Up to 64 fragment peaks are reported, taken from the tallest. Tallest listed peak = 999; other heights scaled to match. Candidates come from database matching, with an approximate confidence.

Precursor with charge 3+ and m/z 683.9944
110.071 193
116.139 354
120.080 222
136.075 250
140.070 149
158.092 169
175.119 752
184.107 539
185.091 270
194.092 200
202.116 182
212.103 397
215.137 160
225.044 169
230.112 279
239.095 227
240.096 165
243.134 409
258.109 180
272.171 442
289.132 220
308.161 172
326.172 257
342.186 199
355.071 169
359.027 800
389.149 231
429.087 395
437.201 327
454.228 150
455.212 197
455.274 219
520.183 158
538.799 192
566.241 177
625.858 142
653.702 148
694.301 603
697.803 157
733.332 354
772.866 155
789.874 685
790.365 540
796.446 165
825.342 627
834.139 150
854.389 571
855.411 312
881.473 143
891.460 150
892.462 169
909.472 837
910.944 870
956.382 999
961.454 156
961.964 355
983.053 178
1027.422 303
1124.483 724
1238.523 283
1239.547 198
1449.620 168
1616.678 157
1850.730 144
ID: QTLELARNPAMMQEMMR
Probability: 0.50
Not ruled out: QTLEIARNPAMMQEMMR (confidence 0.50)
Mass alone cannot separate the I and L versions.
Measured neutral mass: 2048.961 Da
Interpreted peaks, taking the likeliest candidate: y7 (956.382); y15^2 (910.944); b8-NH3 (909.472); y1 (175.119); y9 (1124.483); y13^2 (789.874); y6 (825.342); y5 (694.301); y14^2 (854.389); internal LE (243.134); b2-H2O (212.103); y16^2 M+1 (961.964); y12^2 (733.332); y3 (437.201); y8 (1027.422); y10 (1238.523); b2 (230.112); b3-NH3 (326.172); internal MQE (389.149); y2-NH3 (289.132); internal LARN (455.274); internal ARN (342.186); b4-NH3 (455.212); b10-H2O^2 (538.799); a2 (202.116); internal QE (258.109); y4 (566.241); y1-NH3 (158.092); internal TL (215.137); y11^2 (697.803); y16^2 (961.454); b4-H2O (454.228)

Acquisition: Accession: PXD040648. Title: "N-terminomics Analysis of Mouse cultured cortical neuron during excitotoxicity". The biological source of the sample is Mus musculus. Experimental condition: strain: C57BL/6; material: primary cortical neurons (embryonic, 7 days in vitro); medium: neurobasal medium with B27; extract: N-terminal peptide enrichment (TAILS); fraction: fraction 2. Protease for the digest: trypsin. Instrument: LTQ Orbitrap (fragmentation by HCD).